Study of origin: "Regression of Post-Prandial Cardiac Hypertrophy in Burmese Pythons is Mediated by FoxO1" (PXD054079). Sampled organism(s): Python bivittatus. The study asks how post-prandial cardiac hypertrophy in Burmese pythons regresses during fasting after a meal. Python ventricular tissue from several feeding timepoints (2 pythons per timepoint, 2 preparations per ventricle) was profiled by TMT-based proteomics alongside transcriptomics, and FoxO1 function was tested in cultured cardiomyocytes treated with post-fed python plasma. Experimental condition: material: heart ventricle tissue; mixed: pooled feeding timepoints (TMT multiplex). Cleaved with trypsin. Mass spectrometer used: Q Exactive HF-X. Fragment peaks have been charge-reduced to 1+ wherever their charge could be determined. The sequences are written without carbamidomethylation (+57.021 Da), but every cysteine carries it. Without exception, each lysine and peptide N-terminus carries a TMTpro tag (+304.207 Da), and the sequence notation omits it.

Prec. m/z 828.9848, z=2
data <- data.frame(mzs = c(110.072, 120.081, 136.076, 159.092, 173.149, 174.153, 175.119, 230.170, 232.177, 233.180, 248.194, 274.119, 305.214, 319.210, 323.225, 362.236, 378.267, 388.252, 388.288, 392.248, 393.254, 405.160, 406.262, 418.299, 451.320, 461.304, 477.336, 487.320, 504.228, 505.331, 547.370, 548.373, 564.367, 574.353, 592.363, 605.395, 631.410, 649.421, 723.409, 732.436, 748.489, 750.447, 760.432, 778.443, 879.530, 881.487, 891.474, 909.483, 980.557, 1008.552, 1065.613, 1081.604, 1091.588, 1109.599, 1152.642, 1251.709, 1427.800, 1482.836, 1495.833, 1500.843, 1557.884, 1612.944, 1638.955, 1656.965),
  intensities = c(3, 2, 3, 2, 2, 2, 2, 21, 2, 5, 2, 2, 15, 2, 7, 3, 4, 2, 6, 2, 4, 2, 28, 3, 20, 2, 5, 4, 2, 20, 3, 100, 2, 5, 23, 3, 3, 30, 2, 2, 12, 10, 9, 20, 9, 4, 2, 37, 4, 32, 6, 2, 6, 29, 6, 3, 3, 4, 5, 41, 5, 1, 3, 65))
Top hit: TVSWMVTPK (very high)
Mods: only the fixed ones
Calculated mass: 1655.9566 Da
Backbone bonds with an ion: 8 of 8
Order not shown by the fragments: none
Marked peaks:
immonium W: 159.092
int(SW): 274.119
cleaved tag: 305.214
a1: 378.267
int(SWM): 405.160
b1: 406.262
y1: 451.320
a2: 477.336
b2-H2O: 487.320
int(VSWM): 504.228
b2: 505.331
y2: 548.373
a3: 564.367
b3-H2O: 574.353
b3: 592.363
y3-H2O: 631.410
y3: 649.421
y4: 748.489
a4: 750.447
b4-H2O: 760.432
b4: 778.443
y5: 879.530
a5: 881.487
b5-H2O: 891.474
b5: 909.483
a6: 980.557
b6: 1008.552
y6: 1065.613
a7: 1081.604
b7-H2O: 1091.588
b7: 1109.599
y7: 1152.642
y8: 1251.709
precursor: 1656.965